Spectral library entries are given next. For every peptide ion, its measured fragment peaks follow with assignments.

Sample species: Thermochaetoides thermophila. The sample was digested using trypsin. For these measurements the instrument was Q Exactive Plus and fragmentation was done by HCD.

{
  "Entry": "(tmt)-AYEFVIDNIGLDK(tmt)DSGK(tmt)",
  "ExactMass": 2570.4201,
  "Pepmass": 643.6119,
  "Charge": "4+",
  "peaks": [[120.0805, 9, "F immonium"], [136.0752, 2, "Y immonium"], [173.4680, 6], [200.1387, 2], [229.1178, 3, "int(ID)"], [230.0763, 3, "int(DN)"], [230.1694, 7, "whole tag"], [248.1795, 2], [279.1578, 1], [301.2067, 2, "b1"], [328.1851, 1, "int(VID)"], [343.1600, 5, "int(IDN)"], [376.2745, 4, "y1"], [420.2271, 4], [433.2958, 4, "y2"], [464.2696, 3, "b2"], [476.7690, 1], [496.8093, 14, "y5^2+"], [520.3280, 10, "y3"], [548.3221, 1], [554.3228, 14, "y6^2+"], [593.3117, 20, "b3"], [610.8644, 9, "y7^2+"], [630.3704, 2, "y8-H2O^2+"], [634.8500, 2], [635.3552, 5, "y4"], [638.8743, 10], [639.3757, 100, "y8^2+"], [639.6057, 2], [647.8459, 2], [648.3456, 2], [695.9169, 9, "y9^2+"], [700.9084, 4], [712.3855, 4, "a4"], [736.4167, 1], [739.3785, 3], [740.3801, 53, "b4"], [744.4280, 3, "y10-NH3^2+"], [752.4437, 2], [752.9396, 14, "y10^2+"], [758.4224, 4], [777.4353, 2], [792.9311, 1], [801.4438, 2, "y11-H2O^2+"], [801.9403, 11, "y11-NH3^2+"], [809.9510, 2], [810.4523, 22, "y11^2+"], [815.9379, 4], [821.4373, 2, "b5-H2O"], [838.4426, 2], [839.4481, 51, "b5"], [857.9869, 1, "y12-H2O^2+"], [858.4817, 7, "y12-NH3^2+"], [866.9944, 9, "y12^2+"], [872.4843, 2], [908.4660, 2], [923.4889, 1], [924.4840, 2], [952.5325, 8, "b6"], [1067.5575, 11, "b7"], [1119.6167, 1], [1120.6185, 5], [1123.6240, 4], [1181.6014, 10, "b8"]]
}
P(correct): 0.99

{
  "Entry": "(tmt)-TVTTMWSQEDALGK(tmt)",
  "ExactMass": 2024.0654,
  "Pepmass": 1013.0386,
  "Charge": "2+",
  "peaks": [[112.5591, 10], [112.6149, 11], [112.6705, 8], [138.0544, 12], [159.0910, 10, "W immonium"], [173.1490, 10], [173.4662, 54], [204.0859, 9], [230.1695, 96, "whole tag"], [248.1797, 23], [287.1904, 9], [303.2209, 14, "a1"], [331.2170, 54, "b1"], [376.2745, 30, "y1"], [402.2897, 19, "a2"], [412.2743, 6, "b2-H2O"], [430.2849, 53, "b2"], [433.2957, 72, "y2"], [513.3232, 6, "b3-H2O"], [531.3324, 45, "b3"], [546.3800, 37, "y3"], [588.3511, 7], [604.3842, 8, "a4"], [614.3685, 17, "b4-H2O"], [617.4167, 100, "y4"], [632.3804, 62, "b4"], [636.2427, 7], [670.3766, 6], [678.7917, 19], [719.3958, 9], [732.4443, 26, "y5"], [735.4233, 16, "a5"], [745.4084, 15, "b5-H2O"], [763.4205, 78, "b5"], [806.4229, 7], [843.4712, 7, "y6-H2O"], [861.4872, 26, "y6"], [921.5098, 13, "a6"], [949.5005, 38, "b6"], [972.5215, 7, "y7-NH3"], [989.5422, 26, "y7"], [991.0285, 20], [1004.0317, 35, "p-H2O^2+"], [1018.5161, 6, "b7-H2O"], [1031.5270, 20], [1036.5327, 19, "b7"], [1058.5605, 6, "y8-H2O"], [1076.5751, 63, "y8"], [1136.5884, 7, "a8"], [1146.5757, 6, "b8-H2O"], [1164.5894, 11, "b8"], [1262.6561, 40, "y9"], [1293.6313, 9, "b9"], [1322.6501, 10], [1393.6898, 20, "y10"], [1408.6575, 30, "b10"], [1479.6993, 13, "b11"], [1494.7341, 17, "y11"], [1592.7711, 12, "b12"], [1595.7830, 15, "y12"], [1694.8517, 7, "y13"], [1695.8662, 9, "y13 isotope"], [1869.9340, 9], [1931.7634, 6]]
}
P(correct): 0.99